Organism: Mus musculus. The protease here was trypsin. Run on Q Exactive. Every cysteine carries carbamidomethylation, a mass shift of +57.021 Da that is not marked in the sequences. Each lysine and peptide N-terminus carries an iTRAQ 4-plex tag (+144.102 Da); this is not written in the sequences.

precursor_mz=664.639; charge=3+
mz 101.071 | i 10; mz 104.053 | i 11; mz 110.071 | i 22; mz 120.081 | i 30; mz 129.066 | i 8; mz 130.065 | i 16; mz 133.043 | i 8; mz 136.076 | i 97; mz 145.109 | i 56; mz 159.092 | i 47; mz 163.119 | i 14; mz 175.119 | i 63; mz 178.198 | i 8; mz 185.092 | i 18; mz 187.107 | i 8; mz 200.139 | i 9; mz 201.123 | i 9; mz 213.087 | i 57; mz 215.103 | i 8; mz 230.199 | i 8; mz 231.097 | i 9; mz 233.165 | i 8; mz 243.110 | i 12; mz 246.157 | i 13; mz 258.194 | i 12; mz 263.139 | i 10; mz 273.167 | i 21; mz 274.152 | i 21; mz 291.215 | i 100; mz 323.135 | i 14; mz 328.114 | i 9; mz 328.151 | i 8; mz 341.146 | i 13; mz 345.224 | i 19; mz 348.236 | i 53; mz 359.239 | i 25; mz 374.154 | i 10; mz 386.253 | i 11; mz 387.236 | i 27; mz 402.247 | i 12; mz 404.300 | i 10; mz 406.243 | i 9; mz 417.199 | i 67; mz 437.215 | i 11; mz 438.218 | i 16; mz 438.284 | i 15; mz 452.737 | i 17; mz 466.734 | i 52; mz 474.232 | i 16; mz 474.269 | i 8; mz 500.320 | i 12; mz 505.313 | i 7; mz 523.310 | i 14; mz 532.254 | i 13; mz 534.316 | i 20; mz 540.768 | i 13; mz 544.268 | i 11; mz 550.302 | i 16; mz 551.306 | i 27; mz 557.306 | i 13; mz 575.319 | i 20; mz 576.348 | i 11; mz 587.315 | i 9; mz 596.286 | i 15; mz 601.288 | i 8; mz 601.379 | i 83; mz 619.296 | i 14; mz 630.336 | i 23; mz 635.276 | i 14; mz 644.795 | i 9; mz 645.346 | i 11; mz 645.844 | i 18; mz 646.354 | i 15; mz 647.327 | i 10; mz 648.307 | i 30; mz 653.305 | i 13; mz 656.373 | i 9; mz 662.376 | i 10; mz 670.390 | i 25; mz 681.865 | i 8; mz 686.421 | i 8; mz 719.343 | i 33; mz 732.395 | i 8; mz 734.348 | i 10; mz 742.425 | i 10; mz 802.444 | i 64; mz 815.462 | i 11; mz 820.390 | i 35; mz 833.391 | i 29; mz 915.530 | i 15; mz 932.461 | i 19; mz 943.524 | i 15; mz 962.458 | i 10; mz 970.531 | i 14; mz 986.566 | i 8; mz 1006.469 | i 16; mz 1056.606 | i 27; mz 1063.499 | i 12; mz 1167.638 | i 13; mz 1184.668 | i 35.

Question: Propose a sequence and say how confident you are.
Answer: SYSHVDVMQNIMDPDP
Confidence: high

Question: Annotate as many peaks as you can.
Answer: 101.071 Imm-Q; 104.053 Imm-M; 110.071 Imm-H; 136.076 Imm-Y; 145.109 whole tag; 213.087 y2-H2O; 231.097 y2; 328.114 int(DPD); 328.151 y3; 417.199 b6^2; 466.734 b7^2; 532.254 b8^2; 596.286 b9^2; 601.288 b4-H2O; 619.296 b4; 644.795 b10-NH3^2; 653.305 b10^2; 833.391 b6; 932.461 b7; 1063.499 b8

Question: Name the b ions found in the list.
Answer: b4, b6, b7, b8, b9 and b10.

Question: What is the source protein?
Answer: Malonyl-CoA-acyl carrier protein transacylase, mitochondrial (Mcat, Q8R3F5), residues 366 to 381.